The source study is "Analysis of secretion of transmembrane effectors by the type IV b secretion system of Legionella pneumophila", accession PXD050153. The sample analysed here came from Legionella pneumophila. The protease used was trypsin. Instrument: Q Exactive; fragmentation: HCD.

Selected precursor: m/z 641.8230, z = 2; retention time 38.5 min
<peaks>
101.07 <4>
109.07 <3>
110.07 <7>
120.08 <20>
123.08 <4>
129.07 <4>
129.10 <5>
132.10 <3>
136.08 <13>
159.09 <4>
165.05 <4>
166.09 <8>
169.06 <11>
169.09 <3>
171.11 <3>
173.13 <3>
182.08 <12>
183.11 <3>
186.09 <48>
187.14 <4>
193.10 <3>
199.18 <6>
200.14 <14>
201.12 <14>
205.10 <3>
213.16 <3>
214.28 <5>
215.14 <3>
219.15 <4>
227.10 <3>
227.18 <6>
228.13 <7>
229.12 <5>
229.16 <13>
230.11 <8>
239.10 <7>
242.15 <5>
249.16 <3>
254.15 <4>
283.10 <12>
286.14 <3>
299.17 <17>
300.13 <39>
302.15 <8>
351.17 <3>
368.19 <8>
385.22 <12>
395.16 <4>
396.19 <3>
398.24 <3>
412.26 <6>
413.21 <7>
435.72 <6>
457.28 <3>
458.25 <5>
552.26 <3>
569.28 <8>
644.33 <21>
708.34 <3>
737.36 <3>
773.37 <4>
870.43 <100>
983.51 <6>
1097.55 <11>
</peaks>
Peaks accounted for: [(205.10, "y1 +W"), (302.15, "y2 +P"), (458.25, "y3 +R"), (644.33, "y4 +W"), (773.37, "y5 +E"), (870.43, "y6 +P"), (435.72, "y6++"), (983.51, "y7 +L"), (1097.55, "y8 +N"), (186.09, "b2 +GQ"), (300.13, "b3 +N"), (413.21, "b4 +L"), (169.06, "b2-NH3"), (283.10, "b3-NH3"), (396.19, "b4-NH3"), (385.22, "a4"), (200.14, "internal NL-CO"), (227.10, "internal PE"), (228.13, "internal NL"), (569.28, "internal PEWR"), (101.07, "imm. Q"), (159.09, "imm. W")]
First choice: GQNLPEWRPW
P(correct): 99%
Modifications: none | Matched intensity: 58% | Bond coverage: 8 of 9 | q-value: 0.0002 | Measured neutral mass: 1281.631 Da | Residues whose order the peaks leave open: G1-Q2